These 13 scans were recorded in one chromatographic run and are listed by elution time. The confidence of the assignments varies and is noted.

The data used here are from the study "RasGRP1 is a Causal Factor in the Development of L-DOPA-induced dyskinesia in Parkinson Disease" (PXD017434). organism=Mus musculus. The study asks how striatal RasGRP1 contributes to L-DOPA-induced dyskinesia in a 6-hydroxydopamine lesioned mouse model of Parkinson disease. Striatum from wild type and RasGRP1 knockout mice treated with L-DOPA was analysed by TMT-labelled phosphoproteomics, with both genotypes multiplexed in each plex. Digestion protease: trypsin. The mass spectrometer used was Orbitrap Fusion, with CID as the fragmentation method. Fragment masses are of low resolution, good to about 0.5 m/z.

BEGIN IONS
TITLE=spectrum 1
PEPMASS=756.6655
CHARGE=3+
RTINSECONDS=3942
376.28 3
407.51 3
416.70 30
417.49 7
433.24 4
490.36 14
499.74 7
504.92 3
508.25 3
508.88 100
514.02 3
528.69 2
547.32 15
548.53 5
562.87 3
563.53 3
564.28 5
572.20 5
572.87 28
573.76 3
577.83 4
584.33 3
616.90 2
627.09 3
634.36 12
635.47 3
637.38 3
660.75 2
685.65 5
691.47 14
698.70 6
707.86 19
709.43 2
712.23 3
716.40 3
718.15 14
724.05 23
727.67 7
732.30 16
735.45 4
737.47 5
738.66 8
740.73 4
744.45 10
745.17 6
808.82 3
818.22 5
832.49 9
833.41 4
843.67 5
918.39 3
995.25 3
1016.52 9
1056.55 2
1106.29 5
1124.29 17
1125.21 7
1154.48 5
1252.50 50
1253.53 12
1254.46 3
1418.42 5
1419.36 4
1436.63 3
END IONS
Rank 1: [+229.1629]-S[+79.9663]QSS[+79.9663]DTEQPSPTSGGGK[+229.1629]
Confidence: outside chance, 20%
Other candidates: [+229.1629]-SQS[+79.9663]S[+79.9663]DTEQPSPTSGGGK[+229.1629] (outside chance, 20%); [+229.1629]-S[+79.9663]QSSDT[+79.9663]EQPSPTSGGGK[+229.1629] (outside chance, 20%); [+229.1629]-SQS[+79.9663]SDT[+79.9663]EQPSPTSGGGK[+229.1629] (outside chance, 15%); none of these (outside chance, 25%)
Localization is not certain.
Precursor neutral mass: 2266.975 Da
Marked peaks (best match): 376.28 is y(1)+ | 416.70 is y(7)++ | 433.24 is y(2)+ | 490.36 is y(3)+ | 508.88 is y(9)++ | 547.32 is y(4)+ | 572.87 is y(10)++ | 577.83 is b(8)-H3PO4++ | 584.33 is a(3)+ | 634.36 is y(5)+ | 635.47 is y(5)+ M+1 | 637.38 is y(11)++ | 718.15 is b(11)-H3PO4++ | 724.05 is parent-H3PO4+++ | 735.45 is y(6)+ | 808.82 is b(12)-H2O++ | 832.49 is y(7)+ | 833.41 is y(7)+ M+1 | 918.39 is b(15)++ | 995.25 is b(6)+ | 1016.52 is y(9)+ | 1124.29 is b(7)+ | 1125.21 is b(7)+ M+1 | 1154.48 is b(8)-H3PO4+ | 1252.50 is b(8)+ | 1253.53 is b(8)+ M+1 | 1436.63 is b(10)+

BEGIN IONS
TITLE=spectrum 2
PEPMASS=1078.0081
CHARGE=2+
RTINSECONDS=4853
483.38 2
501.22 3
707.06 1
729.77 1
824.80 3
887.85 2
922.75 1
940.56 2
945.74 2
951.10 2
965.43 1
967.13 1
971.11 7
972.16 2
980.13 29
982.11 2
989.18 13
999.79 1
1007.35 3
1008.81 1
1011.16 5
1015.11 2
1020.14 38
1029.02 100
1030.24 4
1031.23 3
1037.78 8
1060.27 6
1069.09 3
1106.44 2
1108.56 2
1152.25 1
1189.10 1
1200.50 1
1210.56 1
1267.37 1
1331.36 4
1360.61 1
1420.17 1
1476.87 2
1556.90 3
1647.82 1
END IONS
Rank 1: [+229.1629]-TST[+79.9663]PVRS[+79.9663]PGGSTMMK[+229.1629]
Confidence: uncertain, 50%
Other candidates: [+229.1629]-T[+79.9663]STPVRS[+79.9663]PGGSTMMK[+229.1629] (outside chance, 15%); [+229.1629]-TS[+79.9663]TPVRS[+79.9663]PGGSTMMK[+229.1629] (outside chance, 15%); [+229.1629]-TST[+79.9663]PVRSPGGS[+79.9663]TMMK[+229.1629] (outside chance, 5%); none of these (outside chance, 15%)
Localization is not certain.
Precursor neutral mass: 2154.002 Da
Marked peaks (best match): 501.22 is b(3)-H3PO4+ | 1029.02 is parent-H3PO4++ | 1037.78 is y(8)+ | 1069.09 is parent-H2O++ | 1106.44 is y(9)-H3PO4+ | 1556.90 is y(12)+

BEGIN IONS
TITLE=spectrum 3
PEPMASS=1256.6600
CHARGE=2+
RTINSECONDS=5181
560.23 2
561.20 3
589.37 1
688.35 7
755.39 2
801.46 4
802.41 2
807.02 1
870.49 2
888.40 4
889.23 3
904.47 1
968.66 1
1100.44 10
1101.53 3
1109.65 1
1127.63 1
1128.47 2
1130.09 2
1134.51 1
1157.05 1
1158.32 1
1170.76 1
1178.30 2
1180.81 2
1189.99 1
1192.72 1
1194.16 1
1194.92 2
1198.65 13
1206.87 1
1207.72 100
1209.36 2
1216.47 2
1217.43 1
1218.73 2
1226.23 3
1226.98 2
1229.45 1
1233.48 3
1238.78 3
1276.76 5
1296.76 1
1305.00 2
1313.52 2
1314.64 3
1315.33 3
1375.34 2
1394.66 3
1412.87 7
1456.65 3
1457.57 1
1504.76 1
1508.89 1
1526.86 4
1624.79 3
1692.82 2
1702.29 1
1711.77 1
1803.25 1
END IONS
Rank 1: [+229.1629]-TEEVLSPDGS[+79.9663]PSK[+229.1629]SPSK[+229.1629]
Confidence: uncertain, 45%
Other candidates: [+229.1629]-TEEVLSPDGSPSK[+229.1629]S[+79.9663]PSK[+229.1629] (uncertain, 40%); [+229.1629]-TEEVLSPDGSPS[+79.9663]K[+229.1629]SPSK[+229.1629] (outside chance, 10%)
Localization is not certain.
Precursor neutral mass: 2511.305 Da
Marked peaks (best match): 560.23 is y(3)+ | 561.20 is a(3)+ | 688.35 is b(4)+ | 801.46 is b(5)+ | 802.41 is b(5)+ M+1 | 888.40 is b(6)+ | 889.23 is b(6)+ M+1 | 1100.44 is b(8)+ | 1101.53 is b(8)+ M+1 | 1207.72 is parent-H3PO4++ | 1314.64 is y(9)-H3PO4+ | 1394.66 is y(9)-H2O+ | 1412.87 is y(9)+ | 1526.86 is y(11)-H3PO4+ | 1624.79 is y(11)+

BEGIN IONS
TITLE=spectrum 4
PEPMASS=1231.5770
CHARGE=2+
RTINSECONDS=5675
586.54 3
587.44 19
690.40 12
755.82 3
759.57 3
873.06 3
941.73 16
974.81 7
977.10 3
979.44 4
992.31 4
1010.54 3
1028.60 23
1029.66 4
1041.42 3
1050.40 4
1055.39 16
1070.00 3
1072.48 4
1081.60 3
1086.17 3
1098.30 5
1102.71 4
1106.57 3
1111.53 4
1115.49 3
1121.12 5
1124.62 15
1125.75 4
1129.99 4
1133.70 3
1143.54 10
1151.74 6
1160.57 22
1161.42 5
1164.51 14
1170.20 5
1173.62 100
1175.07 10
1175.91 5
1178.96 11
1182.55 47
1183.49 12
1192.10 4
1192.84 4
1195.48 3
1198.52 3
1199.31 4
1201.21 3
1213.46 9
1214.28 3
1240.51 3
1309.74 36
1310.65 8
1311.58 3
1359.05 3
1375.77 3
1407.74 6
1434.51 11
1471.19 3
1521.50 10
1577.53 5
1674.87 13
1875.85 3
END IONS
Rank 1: [+229.1629]-K[+229.1629]PASVSPTT[+79.9663]PTS[+79.9663]PTEGEAS
Confidence: uncertain, 60%
Other candidates: [+229.1629]-K[+229.1629]PASVSPT[+79.9663]TPTS[+79.9663]PTEGEAS (outside chance, 25%); [+229.1629]-K[+229.1629]PASVSPTT[+79.9663]PT[+79.9663]SPTEGEAS (outside chance, 5%)
Localization is not certain.
Precursor neutral mass: 2461.139 Da
Marked peaks (best match): 587.44 is b(1)+ | 690.40 is y(7)+ | 941.73 is b(5)+ | 1010.54 is b(6)-H2O+ | 1028.60 is b(6)+ | 1029.66 is b(6)+ M+1 | 1055.39 is y(10)+ | 1125.75 is b(7)+ | 1143.54 is b(17)++ | 1178.96 is b(18)++ | 1182.55 is parent-H3PO4++ | 1309.74 is b(9)-H3PO4+ | 1310.65 is b(9)-H3PO4+ M+1 | 1407.74 is b(9)+ | 1434.51 is y(13)+ | 1521.50 is y(14)+ | 1674.87 is b(12)-H3PO4+ | 1875.85 is y(18)+

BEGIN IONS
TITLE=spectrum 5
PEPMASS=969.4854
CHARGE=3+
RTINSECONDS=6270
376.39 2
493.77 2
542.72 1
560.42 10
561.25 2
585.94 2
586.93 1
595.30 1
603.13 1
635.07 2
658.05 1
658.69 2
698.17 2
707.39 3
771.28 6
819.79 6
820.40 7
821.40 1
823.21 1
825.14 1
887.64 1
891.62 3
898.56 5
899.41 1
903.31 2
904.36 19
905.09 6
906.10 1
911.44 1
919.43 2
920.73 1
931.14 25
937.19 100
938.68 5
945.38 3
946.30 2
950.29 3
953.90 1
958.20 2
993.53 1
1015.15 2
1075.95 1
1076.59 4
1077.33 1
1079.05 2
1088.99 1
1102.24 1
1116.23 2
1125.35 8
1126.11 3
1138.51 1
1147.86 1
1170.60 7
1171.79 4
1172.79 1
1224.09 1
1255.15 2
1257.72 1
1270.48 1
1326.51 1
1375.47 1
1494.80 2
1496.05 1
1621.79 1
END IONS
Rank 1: [+229.1629]-TESVTSGPLS[+79.9663]PEGSPSK[+229.1629]S[+79.9663]PSK[+229.1629]
Confidence: uncertain, 55%
Other candidates: [+229.1629]-TESVTSGPLS[+79.9663]PEGS[+79.9663]PSK[+229.1629]SPSK[+229.1629] (outside chance, 15%); [+229.1629]-TES[+79.9663]VTSGPLSPEGSPSK[+229.1629]S[+79.9663]PSK[+229.1629] (outside chance, 5%); none of these (outside chance, 25%)
Localization is not certain.
Precursor neutral mass: 2905.434 Da
Marked peaks (best match): 376.39 is y(1)+ | 560.42 is y(3)+ | 561.25 is y(3)+ M+1 | 891.62 is b(7)+ | 937.19 is parent-H3PO4+++ | 1125.35 is b(18)-H3PO4++

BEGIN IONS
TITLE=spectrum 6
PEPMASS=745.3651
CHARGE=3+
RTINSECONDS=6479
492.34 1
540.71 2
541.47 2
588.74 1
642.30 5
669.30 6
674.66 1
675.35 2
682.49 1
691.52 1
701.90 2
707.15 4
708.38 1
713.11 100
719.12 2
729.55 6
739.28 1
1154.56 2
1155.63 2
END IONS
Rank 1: [+229.1629]-SGQAS[+79.9663]PSRPESPRPPFDL
Confidence: outside chance, 35%
Other candidates: [+229.1629]-SGQASPS[+79.9663]RPESPRPPFDL (outside chance, 10%); [+229.1629]-S[+79.9663]GQASPSRPESPRPPFDL (outside chance, 10%); none of these (uncertain, 45%)
Localization is not certain.
Precursor neutral mass: 2233.073 Da
Marked peaks (best match): 642.30 is b(5)-H3PO4+ | 669.30 is b(17)-H3PO4+++ | 701.90 is b(17)+++ | 713.11 is parent-H3PO4+++ | 1154.56 is y(10)+ | 1155.63 is y(10)+ M+1

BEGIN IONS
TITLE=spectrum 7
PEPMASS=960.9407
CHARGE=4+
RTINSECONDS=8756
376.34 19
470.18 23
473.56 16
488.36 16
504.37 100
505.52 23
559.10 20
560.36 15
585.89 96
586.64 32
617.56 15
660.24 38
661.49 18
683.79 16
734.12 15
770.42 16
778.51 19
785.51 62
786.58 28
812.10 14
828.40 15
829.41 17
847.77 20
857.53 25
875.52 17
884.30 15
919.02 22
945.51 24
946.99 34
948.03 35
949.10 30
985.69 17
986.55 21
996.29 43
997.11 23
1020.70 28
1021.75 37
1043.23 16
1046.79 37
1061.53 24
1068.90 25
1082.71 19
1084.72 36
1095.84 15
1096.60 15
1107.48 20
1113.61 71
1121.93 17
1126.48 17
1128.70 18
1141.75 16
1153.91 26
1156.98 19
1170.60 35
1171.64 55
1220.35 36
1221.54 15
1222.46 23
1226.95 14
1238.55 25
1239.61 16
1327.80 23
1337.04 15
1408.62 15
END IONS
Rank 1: [+42.0106]-AESSAATQS[+79.9663]PSVSSSSSGAEPSALGGGGGSPGAC[+57.0215]PALGAK[+229.1629]
Confidence: outside chance, 30%
Other candidates: [+42.0106]-AESSAATQSPS[+79.9663]VSSSSSGAEPSALGGGGGSPGAC[+57.0215]PALGAK[+229.1629] (outside chance, 15%); [+42.0106]-AESSAATQSPSVSSSSSGAEPSALGGGGGS[+79.9663]PGAC[+57.0215]PALGAK[+229.1629] (outside chance, 10%); [+42.0106]-AESSAATQSPSVS[+79.9663]SSSSGAEPSALGGGGGSPGAC[+57.0215]PALGAK[+229.1629] (outside chance, 10%); none of these (outside chance, 35%)
Localization is not certain.
Precursor neutral mass: 3839.734 Da
Marked peaks (best match): 376.34 is y(1)+ | 470.18 is b(5)-H2O+ | 504.37 is y(3)+ | 505.52 is y(3)+ M+1 | 559.10 is b(6)+ | 585.89 is y(10)++ | 660.24 is b(7)+ | 770.42 is b(8)-H2O+ | 785.51 is y(6)+ | 786.58 is y(6)+ M+1 | 945.51 is y(7)+ | 1020.70 is y(21)++ | 1084.72 is y(23)++ | 1170.60 is y(10)+ | 1171.64 is y(25)++ | 1238.55 is b(12)+ | 1239.61 is b(12)+ M+1

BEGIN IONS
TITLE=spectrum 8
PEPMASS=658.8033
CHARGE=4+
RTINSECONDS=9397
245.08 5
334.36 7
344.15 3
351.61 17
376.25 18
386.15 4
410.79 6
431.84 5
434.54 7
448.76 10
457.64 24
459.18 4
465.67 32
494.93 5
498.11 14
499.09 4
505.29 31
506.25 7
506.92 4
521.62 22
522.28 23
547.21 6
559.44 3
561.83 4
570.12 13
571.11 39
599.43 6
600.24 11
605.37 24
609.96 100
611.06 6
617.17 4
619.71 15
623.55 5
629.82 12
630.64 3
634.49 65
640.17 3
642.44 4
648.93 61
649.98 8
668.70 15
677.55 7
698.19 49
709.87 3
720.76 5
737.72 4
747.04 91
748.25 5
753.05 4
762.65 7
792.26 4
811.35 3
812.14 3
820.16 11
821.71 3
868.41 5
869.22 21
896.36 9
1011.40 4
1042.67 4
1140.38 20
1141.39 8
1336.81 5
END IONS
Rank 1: [+229.1629]-ASLS[+79.9663]PMDEPVPDSES[+79.9663]PVEK[+229.1629]
Confidence: favoured, 65%
Other candidates: [+229.1629]-AS[+79.9663]LSPMDEPVPDSES[+79.9663]PVEK[+229.1629] (outside chance, 30%)
Localization is not certain.
Precursor neutral mass: 2631.184 Da
Marked peaks (best match): 376.25 is y(1)+ | 448.76 is b(6)++ | 505.29 is y(2)+ | 506.25 is y(2)+ M+1 | 600.24 is y(8)++ or y(9)-H3PO4++ | 619.71 is b(9)++ or b(10)-H3PO4++ | 634.49 is parent-H3PO4++++ | 648.93 is y(9)++ | 668.70 is b(10)++ or b(11)-H3PO4++ | 698.19 is y(10)++ | 747.04 is y(11)++ | 811.35 is y(12)++ | 820.16 is y(13)-H3PO4++ | 868.41 is y(5)+ | 869.22 is y(13)++ | 896.36 is b(6)+ | 1011.40 is b(7)+ | 1140.38 is b(8)+ | 1141.39 is b(8)+ M+1

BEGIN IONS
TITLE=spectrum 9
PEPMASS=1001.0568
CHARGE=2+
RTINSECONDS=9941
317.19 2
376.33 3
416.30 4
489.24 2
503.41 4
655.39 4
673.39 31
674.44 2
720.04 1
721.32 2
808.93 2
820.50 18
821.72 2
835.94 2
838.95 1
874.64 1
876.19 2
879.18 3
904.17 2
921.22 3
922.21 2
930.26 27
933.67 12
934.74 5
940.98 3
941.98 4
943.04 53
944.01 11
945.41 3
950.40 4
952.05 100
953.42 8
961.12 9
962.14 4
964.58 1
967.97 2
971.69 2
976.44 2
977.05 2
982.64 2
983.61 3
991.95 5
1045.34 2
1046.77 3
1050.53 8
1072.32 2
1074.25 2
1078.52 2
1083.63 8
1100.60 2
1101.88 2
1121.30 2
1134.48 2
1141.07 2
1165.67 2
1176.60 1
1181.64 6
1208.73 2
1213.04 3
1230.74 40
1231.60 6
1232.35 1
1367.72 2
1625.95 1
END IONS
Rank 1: [+229.1629]-SVSTS[+79.9663]PSILPAYLK[+229.1629]
Confidence: probable, 85%
Other candidates: [+229.1629]-SVST[+79.9663]SPSILPAYLK[+229.1629] (outside chance, 5%)
Localization is not certain.
Molecular formula: C83[13C]8H152N17[15N]2O28P | Mass error: -0.5 ppm | Intensity explained: 55% | Backbone bonds with an ion: 8 of 13 | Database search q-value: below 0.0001 | Precursor neutral mass: 2000.099 Da
Marked peaks (best match): 317.19 is b(1)+ | 376.33 is y(1)+ | 416.30 is b(2)+ | 503.41 is b(3)+ | 673.39 is b(5)-H3PO4+ | 674.44 is b(5)-H3PO4+ M+1 | 820.50 is y(5)+ | 933.67 is y(6)+ | 934.74 is y(6)+ M+1 | 952.05 is parent-H3PO4++ | 1046.77 is y(7)+ | 1050.53 is b(8)-H2O+ | 1083.63 is b(9)-H3PO4+ | 1181.64 is b(9)+ | 1230.74 is y(9)+ | 1231.60 is y(9)+ M+1

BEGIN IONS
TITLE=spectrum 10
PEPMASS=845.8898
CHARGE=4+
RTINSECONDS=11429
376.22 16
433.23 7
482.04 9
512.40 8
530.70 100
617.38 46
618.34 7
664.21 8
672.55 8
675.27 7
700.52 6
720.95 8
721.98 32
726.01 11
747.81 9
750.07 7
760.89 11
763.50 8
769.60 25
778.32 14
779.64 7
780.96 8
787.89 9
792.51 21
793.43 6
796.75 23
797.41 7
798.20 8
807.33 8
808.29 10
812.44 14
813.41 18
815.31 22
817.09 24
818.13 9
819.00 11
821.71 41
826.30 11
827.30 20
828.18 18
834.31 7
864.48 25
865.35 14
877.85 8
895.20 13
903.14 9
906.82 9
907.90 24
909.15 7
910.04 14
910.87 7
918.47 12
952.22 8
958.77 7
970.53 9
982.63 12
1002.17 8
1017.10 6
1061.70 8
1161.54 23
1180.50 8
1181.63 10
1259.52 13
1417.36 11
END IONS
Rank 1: [+229.1629]-GYSYFTGSS[+79.9663]PPLSPSTPSES[+79.9663]PTFSPGK[+229.1629]
Confidence: outside chance, 25%
Other candidates: [+229.1629]-GYSYFT[+79.9663]GSSPPLSPSTPSES[+79.9663]PTFSPGK[+229.1629] (outside chance, 10%); [+229.1629]-GYSYFTGS[+79.9663]SPPLSPSTPSES[+79.9663]PTFSPGK[+229.1629] (outside chance, 10%); [+229.1629]-GYS[+79.9663]YFTGSSPPLSPSTPSES[+79.9663]PTFSPGK[+229.1629] (outside chance, 5%); none of these (uncertain, 50%)
Localization is not certain.
Precursor neutral mass: 3379.530 Da
Marked peaks (best match): 376.22 is y(1)+ | 482.04 is y(7)++ | 512.40 is y(3)-H2O+ | 530.70 is y(3)+ | 617.38 is y(4)+ | 618.34 is y(4)+ M+1 | 700.52 is b(4)+ | 721.98 is y(11)++ | 778.32 is b(13)-H3PO4++ | 821.71 is parent-H3PO4++++ | 827.30 is b(13)++ or b(14)-H3PO4++ | 864.48 is y(14)++ | 907.90 is y(15)++ | 1061.70 is y(18)++ | 1259.52 is b(9)+ | 1417.36 is y(25)-H3PO4++ or b(24)-H2O++

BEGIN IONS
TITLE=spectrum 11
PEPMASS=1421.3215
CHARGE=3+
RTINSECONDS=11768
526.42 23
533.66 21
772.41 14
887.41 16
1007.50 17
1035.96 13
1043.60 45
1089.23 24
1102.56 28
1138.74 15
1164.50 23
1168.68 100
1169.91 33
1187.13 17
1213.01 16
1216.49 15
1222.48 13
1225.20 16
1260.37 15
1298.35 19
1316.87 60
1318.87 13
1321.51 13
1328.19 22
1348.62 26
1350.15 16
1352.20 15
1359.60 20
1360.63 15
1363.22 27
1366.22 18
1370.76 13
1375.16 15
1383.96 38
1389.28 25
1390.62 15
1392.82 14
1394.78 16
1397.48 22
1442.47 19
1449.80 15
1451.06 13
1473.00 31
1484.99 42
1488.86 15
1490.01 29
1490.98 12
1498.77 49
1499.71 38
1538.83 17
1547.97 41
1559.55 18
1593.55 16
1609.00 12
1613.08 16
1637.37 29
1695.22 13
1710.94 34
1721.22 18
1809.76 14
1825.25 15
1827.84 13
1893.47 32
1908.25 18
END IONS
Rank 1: [+229.1629]-GHDLS[+79.9663]PLASDILTNTSGS[+79.9663]MDEGDDYLPPTTPAVEK[+229.1629]
Confidence: outside chance, 20%
Other candidates: [+229.1629]-GHDLS[+79.9663]PLASDILTNTS[+79.9663]GSMDEGDDYLPPTTPAVEK[+229.1629] (outside chance, 20%); [+229.1629]-GHDLS[+79.9663]PLAS[+79.9663]DILTNTSGSMDEGDDYLPPTTPAVEK[+229.1629] (outside chance, 10%); [+229.1629]-GHDLS[+79.9663]PLASDILTNT[+79.9663]SGSMDEGDDYLPPTTPAVEK[+229.1629] (outside chance, 10%); none of these (uncertain, 40%)
Localization is not certain.
Precursor neutral mass: 4260.943 Da
Marked peaks (best match): 772.41 is y(5)+ | 1168.68 is y(9)+ | 1260.37 is y(21)++ | 1316.87 is y(22)++ | 1318.87 is y(23)-H3PO4++ | 1352.20 is b(23)++ | 1375.16 is y(24)-H3PO4++ | 1442.47 is b(25)-H3PO4++ | 1498.77 is b(26)-H3PO4++ | 1547.97 is b(26)++ | 1695.22 is b(29)++ | 1827.84 is b(15)-NH3+

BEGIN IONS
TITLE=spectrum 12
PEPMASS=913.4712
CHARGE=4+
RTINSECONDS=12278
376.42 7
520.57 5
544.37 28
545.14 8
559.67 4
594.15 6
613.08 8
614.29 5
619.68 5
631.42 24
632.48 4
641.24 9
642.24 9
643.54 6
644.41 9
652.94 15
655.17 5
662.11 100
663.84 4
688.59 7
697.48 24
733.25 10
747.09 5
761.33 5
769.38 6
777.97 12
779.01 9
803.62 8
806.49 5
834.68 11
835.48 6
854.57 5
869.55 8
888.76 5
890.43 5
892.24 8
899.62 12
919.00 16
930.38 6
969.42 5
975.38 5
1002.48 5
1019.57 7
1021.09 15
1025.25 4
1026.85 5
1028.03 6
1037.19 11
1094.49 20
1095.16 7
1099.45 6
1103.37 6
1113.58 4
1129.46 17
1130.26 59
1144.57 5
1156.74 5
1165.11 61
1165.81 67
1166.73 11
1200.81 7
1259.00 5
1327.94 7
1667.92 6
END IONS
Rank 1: [+229.1629]-GASPVPESSLTADLLSVDAFAAPS[+79.9663]PASTASPAK[+229.1629]
Confidence: favoured, 75%
Other candidates: [+229.1629]-GASPVPESSLTADLLSVDAFAAPSPAS[+79.9663]TASPAK[+229.1629] (outside chance, 15%); none of these (outside chance, 10%)
Localization is not certain.
Precursor neutral mass: 3649.856 Da
Marked peaks (best match): 376.42 is y(1)+ | 544.37 is y(3)+ | 631.42 is y(4)+ | 632.48 is y(4)+ M+1 | 641.24 is b(5)+ | 662.11 is y(11)++ | 697.48 is y(12)++ | 733.25 is y(13)++ | 777.97 is b(14)++ | 803.62 is y(6)+ | 806.49 is y(14)++ | 834.68 is b(15)++ | 899.62 is y(16)++ | 1094.49 is b(20)++ | 1129.46 is b(21)++ | 1165.11 is b(22)++ | 1667.92 is b(15)+

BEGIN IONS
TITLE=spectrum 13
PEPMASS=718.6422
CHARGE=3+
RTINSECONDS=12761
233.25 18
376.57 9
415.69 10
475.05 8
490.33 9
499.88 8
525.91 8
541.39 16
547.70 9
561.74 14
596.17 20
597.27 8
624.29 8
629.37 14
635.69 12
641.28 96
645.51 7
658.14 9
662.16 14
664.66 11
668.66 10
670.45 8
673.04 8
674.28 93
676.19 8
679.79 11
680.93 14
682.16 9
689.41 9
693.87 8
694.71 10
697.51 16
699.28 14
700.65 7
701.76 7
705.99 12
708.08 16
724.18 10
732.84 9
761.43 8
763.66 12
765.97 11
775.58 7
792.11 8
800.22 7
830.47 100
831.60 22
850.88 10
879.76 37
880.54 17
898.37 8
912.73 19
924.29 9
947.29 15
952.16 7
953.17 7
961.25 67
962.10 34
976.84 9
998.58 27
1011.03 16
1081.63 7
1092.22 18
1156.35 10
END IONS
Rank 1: [+229.1629]-ILDQMPAT[+79.9663]PSS[+79.9663]PMYVD
Confidence: favoured, 75%
Other candidates: [+229.1629]-ILDQMPAT[+79.9663]PS[+79.9663]SPMYVD (outside chance, 15%); none of these (outside chance, 10%)
Localization is not certain.
Precursor neutral mass: 2152.905 Da
Marked peaks (best match): 233.25 is y(2)+ | 499.88 is b(7)++ | 541.39 is b(8)-H3PO4++ | 624.29 is y(5)+ | 699.28 is b(4)+ | 830.47 is b(5)+ | 831.60 is b(5)+ M+1 | 879.76 is b(13)++ | 912.73 is b(14)-H3PO4++ | 961.25 is b(14)++ | 998.58 is b(7)+ | 1011.03 is b(15)++ | 1081.63 is b(8)-H3PO4+ | 1156.35 is y(9)+